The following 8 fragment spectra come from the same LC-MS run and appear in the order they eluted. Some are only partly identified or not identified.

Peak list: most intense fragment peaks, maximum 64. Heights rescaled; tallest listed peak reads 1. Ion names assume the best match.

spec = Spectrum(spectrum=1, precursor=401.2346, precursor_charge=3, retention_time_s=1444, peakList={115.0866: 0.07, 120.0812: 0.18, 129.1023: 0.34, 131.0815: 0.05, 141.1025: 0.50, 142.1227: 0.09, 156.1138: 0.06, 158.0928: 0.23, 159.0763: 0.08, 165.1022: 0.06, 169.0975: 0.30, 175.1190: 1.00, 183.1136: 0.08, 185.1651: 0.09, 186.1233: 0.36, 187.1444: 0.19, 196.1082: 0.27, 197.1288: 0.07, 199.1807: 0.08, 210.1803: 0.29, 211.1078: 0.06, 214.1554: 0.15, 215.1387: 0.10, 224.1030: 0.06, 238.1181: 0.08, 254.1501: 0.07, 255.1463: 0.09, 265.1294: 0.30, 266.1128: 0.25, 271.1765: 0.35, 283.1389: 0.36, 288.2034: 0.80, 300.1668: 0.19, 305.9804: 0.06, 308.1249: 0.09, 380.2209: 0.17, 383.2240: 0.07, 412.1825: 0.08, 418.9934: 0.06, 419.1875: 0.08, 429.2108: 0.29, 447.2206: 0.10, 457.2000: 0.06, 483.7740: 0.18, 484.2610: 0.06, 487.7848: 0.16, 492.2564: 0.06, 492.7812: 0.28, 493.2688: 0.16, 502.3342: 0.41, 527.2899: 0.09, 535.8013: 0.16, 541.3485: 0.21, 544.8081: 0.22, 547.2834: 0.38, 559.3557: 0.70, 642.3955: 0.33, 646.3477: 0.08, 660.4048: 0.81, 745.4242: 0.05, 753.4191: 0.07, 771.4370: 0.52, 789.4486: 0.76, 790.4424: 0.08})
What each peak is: int. TG-28 at 131.0815, y1-17 at 158.0928, int. TG at 159.0763, y1 at 175.1190, int. TL-28 at 187.1444, int. TL-18 at 197.1288, b2-17 at 211.1078, int. TL at 215.1387, y2-17 at 271.1765, y2 at 288.2034, int. NK[Carbamidomethyl] at 300.1668, int. NK[Carbamidomethyl]E at 429.2108, y8^2 at 487.7848, y4 at 502.3342, y9-18^2 at 535.8013, y5-18 at 541.3485, y9^2 at 544.8081, y5 at 559.3557, y6-18 at 642.3955, y6 at 660.4048, y7-18 at 771.4370, y7 at 789.4486
Match: INK[Carbamidomethyl]ETGTLIR
Confidence in the match: 75%
Not ruled out: none

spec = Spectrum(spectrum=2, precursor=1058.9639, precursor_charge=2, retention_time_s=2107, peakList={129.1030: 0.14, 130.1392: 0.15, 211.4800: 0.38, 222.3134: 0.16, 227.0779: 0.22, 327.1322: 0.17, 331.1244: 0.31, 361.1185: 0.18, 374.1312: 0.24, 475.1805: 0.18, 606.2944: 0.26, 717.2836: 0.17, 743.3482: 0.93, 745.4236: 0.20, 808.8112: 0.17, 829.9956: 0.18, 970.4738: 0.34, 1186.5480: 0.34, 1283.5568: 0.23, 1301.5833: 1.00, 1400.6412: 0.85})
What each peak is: y1-18 at 129.1030, b2-18 at 227.0779, int. TDN at 331.1244, int. C[Carbamidomethyl]EA at 361.1185, b3 at 374.1312, b4 at 475.1805, y5 at 606.2944, b6 at 717.2836, y6 at 743.3482, y8 at 970.4738, y10 at 1186.5480, y11-18 at 1283.5568, y11 at 1301.5833, y12 at 1400.6412
Match: [Carbamyl]-SNETNQVDTDNIHC[Carbamidomethyl]EAVK
Confidence in the match: 40%
Not ruled out: none

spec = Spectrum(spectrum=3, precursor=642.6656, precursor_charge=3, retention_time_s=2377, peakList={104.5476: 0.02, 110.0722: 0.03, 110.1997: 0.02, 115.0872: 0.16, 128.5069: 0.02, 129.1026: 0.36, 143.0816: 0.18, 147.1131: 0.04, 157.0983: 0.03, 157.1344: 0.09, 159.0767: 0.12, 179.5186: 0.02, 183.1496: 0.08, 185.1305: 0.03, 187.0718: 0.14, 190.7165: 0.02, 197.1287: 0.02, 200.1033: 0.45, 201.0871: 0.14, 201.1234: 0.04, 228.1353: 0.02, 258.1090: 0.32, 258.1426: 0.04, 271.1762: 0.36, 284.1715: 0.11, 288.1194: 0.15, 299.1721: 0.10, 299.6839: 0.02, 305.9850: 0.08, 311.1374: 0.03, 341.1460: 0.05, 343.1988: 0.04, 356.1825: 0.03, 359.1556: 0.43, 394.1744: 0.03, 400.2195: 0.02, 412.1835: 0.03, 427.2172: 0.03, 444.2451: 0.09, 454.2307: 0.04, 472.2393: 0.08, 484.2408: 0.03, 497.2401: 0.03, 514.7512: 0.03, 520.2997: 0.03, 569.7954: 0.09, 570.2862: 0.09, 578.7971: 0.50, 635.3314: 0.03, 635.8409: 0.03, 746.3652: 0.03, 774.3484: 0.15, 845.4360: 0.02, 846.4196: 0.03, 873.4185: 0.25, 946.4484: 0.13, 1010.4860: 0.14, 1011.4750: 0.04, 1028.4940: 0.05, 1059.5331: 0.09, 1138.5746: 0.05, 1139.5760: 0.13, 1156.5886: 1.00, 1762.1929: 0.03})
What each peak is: immonium H at 110.0722, a2 at 115.0872, y1-18 at 129.1026, b2 at 143.0816, y1 at 147.1131, int. GV at 157.0983, int. AI-28 at 157.1344, int. TG at 159.0767, int. AI at 185.1305, int. GE at 187.0718, b3 at 200.1033, int. EA at 201.0871, int. VT at 201.1234, int. IN at 228.1353, int. GEA at 258.1090, int. GVT at 258.1426, a4 at 271.1762, y2 at 284.1715, int. TGE at 288.1194, b4 at 299.1721, int. TGEA at 359.1556, b5 at 400.2195, y4 at 520.2997, y11-18^2 at 569.7954, y11-17^2 at 570.2862, y11^2 at 578.7971, y9 at 946.4484, y10 at 1059.5331, y11-18 at 1138.5746, y11 at 1156.5886
Match: AAGVTGEAIPINGGTN[Ammonia-loss]HVHK
Confidence in the match: 35%
Not ruled out: AAGVTGEAIPIN[Ammonia-loss]GGTNHVHK, 35%
Localization is not certain.

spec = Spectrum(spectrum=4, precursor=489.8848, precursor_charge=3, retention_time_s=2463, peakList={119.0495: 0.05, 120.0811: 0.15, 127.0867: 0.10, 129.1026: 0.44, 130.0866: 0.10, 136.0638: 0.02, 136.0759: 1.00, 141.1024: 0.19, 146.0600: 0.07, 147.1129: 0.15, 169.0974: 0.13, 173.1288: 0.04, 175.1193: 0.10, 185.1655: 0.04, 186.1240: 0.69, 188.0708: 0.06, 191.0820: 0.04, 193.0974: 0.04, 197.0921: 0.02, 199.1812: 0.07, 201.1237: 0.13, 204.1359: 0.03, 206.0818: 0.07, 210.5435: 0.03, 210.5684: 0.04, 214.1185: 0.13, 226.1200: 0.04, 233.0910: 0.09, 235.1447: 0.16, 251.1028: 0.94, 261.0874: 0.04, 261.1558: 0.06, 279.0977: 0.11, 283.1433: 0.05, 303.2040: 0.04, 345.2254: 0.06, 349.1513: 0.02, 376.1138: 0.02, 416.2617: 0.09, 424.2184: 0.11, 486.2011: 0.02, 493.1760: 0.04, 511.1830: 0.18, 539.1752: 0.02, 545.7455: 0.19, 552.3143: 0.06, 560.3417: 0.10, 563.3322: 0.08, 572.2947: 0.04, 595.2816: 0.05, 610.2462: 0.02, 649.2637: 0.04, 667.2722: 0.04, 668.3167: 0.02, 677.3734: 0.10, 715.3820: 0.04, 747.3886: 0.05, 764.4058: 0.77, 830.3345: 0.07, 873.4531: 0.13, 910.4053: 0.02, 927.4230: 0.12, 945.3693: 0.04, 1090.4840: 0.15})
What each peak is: y1-18 at 129.1026, y1-17 at 130.0866, immonium Y at 136.0759, y1 at 147.1129, a2 at 251.1028, b2-18 at 261.0874, y2 at 261.1558, b2 at 279.0977, int. YD[Dehydrated]D at 376.1138, y3 at 424.2184, int. YD[Dehydrated]DY at 539.1752, y8^2 at 545.7455, y4 at 552.3143, y9^2 at 595.2816, y5 at 715.3820, y7 at 927.4230, y8 at 1090.4840
Match: DYVYD[Dehydrated]DYKYNK
Confidence in the match: 45%
Not ruled out: DYVYDD[Dehydrated]YKYNK, 45%
Localization is not certain.

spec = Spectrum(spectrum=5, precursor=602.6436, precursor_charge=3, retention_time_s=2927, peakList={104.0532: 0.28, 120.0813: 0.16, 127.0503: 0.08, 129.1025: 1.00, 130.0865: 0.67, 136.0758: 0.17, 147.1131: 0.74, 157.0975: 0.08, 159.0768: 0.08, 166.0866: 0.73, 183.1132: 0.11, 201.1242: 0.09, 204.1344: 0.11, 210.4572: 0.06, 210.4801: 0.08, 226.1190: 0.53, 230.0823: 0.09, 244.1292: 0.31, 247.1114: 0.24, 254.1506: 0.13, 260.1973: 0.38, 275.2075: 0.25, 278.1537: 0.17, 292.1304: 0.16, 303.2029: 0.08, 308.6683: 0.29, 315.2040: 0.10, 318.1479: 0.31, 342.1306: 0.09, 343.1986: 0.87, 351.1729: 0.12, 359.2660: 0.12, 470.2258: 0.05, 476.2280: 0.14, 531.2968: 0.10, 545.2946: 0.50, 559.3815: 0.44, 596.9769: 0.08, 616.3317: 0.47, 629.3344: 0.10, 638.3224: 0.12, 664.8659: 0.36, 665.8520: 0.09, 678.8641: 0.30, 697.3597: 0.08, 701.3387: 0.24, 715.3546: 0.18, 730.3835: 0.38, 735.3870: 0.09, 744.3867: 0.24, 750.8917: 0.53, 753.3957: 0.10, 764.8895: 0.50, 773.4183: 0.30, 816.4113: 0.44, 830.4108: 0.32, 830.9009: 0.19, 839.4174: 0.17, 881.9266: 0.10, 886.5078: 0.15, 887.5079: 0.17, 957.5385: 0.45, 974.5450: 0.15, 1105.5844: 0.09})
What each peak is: immonium M at 104.0532, immonium F at 120.0813, y1-18 at 129.1025, y1-17 at 130.0865, y1 at 147.1131, int. PGV at 254.1506, y2 at 278.1537, a2 at 292.1304, b5^2 at 351.1729, b3 at 476.2280, y5 at 531.2968, y14^3 at 545.2946, b10^2 at 638.3224, y12^2 at 665.8520, b5 at 701.3387, b12^2 at 715.3546, y13-17^2 at 735.3870, b13^2 at 764.8895, b14^2 at 830.4108, y8 at 887.5079, y9 at 974.5450, y10 at 1105.5844
Match: [Carbamidomethyl]-DFRPQMSTVRPGVMK
Confidence in the match: 65%
Not ruled out: none

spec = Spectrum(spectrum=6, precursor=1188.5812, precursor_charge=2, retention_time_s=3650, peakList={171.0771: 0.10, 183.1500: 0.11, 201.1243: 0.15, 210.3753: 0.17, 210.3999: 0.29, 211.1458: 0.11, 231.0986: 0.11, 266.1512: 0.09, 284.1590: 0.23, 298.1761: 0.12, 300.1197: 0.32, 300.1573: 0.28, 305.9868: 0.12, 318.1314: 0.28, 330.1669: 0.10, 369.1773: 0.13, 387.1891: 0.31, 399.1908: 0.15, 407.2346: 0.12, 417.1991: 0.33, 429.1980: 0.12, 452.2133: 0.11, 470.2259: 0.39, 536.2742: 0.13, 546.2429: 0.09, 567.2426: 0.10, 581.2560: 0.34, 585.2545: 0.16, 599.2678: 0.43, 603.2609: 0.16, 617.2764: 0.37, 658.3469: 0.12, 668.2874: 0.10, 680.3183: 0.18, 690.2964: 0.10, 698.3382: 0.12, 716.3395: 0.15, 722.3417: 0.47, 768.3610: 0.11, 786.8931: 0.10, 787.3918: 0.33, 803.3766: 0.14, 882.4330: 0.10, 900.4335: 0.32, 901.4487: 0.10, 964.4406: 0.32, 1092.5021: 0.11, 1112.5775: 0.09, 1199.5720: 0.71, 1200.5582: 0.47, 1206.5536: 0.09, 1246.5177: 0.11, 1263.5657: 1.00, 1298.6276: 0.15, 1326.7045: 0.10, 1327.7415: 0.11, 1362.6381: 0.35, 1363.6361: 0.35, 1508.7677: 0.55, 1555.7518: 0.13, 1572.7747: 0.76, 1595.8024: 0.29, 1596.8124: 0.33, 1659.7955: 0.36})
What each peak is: int. PI-28 at 183.1500, int. IS at 201.1243, int. PI at 211.1458, int. TE at 231.0986, int. VSP-18 at 266.1512, int. VSP at 284.1590, int. SPI at 298.1761, int. STE-18 at 300.1197, b3 at 300.1573, int. STE at 318.1314, int. TEV at 330.1669, b4-18 at 369.1773, b4 at 387.1891, y3 at 407.2346, int. DIST at 417.1991, b5-18 at 470.2259, y4 at 536.2742, b6-18 at 599.2678, b6 at 617.2764, y6-64 at 658.3469, b7-18 at 698.3382, b7 at 716.3395, y6 at 722.3417, y14^2 at 786.8931, y14^2 isotope at 787.3918, b8 at 803.3766, b9-18 at 882.4330, b9 at 900.4335, y8 at 964.4406, y9 at 1092.5021, b11 at 1112.5775, y11-64 at 1199.5720, y10 at 1206.5536, y11-17 at 1246.5177, y11 at 1263.5657, y12 at 1362.6381, y12 isotope at 1363.6361, y14-64 at 1508.7677, y14-17 at 1555.7518, y14 at 1572.7747, y15-64 at 1595.8024, y15-64 isotope at 1596.8124, y15 at 1659.7955
Match: ADISTEVSPIVGNQNQGEEM[Oxidation]IK picked at isotope +1
Confidence in the match: 99%
Not ruled out: none
Mods: oxidation on M20; Protein: Stage IV sporulation protein A (spoIVA, Q182W3); Position in protein: 404-425; Order not shown by the fragments: A1-I3, T5-E6, N15-Q16, G17-E18, M20-K22

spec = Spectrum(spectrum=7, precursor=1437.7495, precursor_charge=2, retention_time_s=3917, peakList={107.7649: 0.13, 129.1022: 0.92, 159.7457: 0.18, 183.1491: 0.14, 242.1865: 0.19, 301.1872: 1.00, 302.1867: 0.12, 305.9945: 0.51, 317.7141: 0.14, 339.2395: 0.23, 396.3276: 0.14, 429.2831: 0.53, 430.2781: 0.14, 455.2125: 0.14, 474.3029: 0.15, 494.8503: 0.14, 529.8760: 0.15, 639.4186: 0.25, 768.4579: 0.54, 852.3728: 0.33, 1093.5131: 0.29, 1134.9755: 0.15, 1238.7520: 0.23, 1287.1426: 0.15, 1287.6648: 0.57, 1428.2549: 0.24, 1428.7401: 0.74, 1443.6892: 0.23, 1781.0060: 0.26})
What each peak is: y1-18 at 129.1022, y3 at 301.1872, int. PIK at 339.2395, y4 at 429.2831, int. LDEP at 455.2125, y6 at 639.4186, y7 at 768.4579, b9 at 1093.5131, parent-17^2 at 1428.2549
Match: KYNTTENEIAELNDIKLDEPIKPGK picked at isotope +2
Confidence in the match: 40%
Not ruled out: KYNTTEN[Deamidated]EIAELNDIKLDEPIKPGK picked at isotope +1, 10%; KYNTTENEIAELN[Deamidated]DIKLDEPIKPGK picked at isotope +1, 5%
Deamidation and a 13C precursor both add about 1 Da.

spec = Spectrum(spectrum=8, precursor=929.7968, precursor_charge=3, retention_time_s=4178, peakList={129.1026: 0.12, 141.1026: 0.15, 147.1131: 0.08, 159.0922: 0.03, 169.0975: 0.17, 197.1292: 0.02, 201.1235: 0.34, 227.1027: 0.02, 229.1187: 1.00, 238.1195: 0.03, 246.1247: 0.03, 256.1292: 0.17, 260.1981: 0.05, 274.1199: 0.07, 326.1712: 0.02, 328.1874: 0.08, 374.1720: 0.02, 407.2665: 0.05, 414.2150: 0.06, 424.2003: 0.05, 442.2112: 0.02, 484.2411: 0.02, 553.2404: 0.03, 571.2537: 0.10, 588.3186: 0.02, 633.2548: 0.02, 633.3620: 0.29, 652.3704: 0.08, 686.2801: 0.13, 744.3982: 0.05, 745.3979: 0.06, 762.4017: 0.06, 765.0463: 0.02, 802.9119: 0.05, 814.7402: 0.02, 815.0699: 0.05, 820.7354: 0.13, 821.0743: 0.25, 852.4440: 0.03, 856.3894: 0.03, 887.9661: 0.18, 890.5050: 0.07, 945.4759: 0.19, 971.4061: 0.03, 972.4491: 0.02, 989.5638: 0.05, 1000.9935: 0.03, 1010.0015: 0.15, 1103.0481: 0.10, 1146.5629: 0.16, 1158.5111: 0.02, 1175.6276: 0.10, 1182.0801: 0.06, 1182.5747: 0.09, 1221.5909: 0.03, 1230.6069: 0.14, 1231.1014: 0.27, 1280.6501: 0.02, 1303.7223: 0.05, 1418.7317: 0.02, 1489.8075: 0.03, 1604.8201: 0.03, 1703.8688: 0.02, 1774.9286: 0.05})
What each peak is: y1-18 at 129.1026, int. PA-28 at 141.1026, y1 at 147.1131, immonium W at 159.0922, int. PA at 169.0975, int. VP at 197.1292, a2 at 201.1235, int. EP at 227.1027, b2 at 229.1187, int. PAS-18 at 238.1195, int. SW-28 at 246.1247, int. PAS at 256.1292, y2 at 260.1981, int. SW at 274.1199, int. EVP at 326.1712, b3 at 328.1874, int. PEF at 374.1720, y3 at 407.2665, int. PASW at 442.2112, int. KEPE at 484.2411, int. PASWE at 571.2537, y10^2 at 588.3186, y5 at 633.3620, y11^2 at 652.3704, int. PASWEN[Deamidated] at 686.2801, y6-18 at 744.3982, y13^2 at 745.3979, y6 at 762.4017, y14^2 at 802.9119, y22^3 at 820.7354, y22^3 isotope at 821.0743, y15^2 at 852.4440, y16^2 at 887.9661, y7 at 890.5050, y17^2 at 945.4759, y8 at 989.5638, y18-18^2 at 1000.9935, y18^2 at 1010.0015, y19^2 at 1103.0481, y20^2 at 1146.5629, y10 at 1175.6276, y21^2 at 1182.0801, y21^2 isotope at 1182.5747, y22-18^2 at 1221.5909, y22^2 at 1230.6069, y22^2 isotope at 1231.1014, y11 at 1303.7223, y12 at 1418.7317, y13 at 1489.8075, y14 at 1604.8201, y15 at 1703.8688, y16 at 1774.9286
Match: VEVPASWEN[Deamidated]AVDADKGEVKEPEFIK
Confidence in the match: 99%
Not ruled out: none
Mods: deamidation on N9; Protein: Pyruvate:ferredoxin oxidoreductase (pfo, Q183B6); Position in protein: 614-638; Order not shown by the fragments: V1-E2, G16-E17, P21-E22

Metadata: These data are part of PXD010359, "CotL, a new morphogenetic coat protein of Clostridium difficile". Sampled organism(s): Clostridioides difficile 630. Sample details: strain: 630; material: spores; extract: total spore proteins, urea 8 M. The peptides come from proteins digested with trypsin. MS/MS on Q Exactive HF, fragmentation by HCD.